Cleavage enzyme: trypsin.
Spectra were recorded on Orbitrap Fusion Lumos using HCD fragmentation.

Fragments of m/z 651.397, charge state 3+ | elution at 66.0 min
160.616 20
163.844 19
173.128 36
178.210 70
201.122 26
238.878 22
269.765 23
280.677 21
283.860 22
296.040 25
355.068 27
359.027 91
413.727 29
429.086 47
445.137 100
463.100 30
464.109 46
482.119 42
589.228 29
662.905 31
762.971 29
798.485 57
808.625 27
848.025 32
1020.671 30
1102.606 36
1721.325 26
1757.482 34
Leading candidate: VGTVATVLQLLKLPDGTVK (60%)
Peak annotations:
662.91	y12++
762.97	y14++
798.49	y15++
848.03	y16++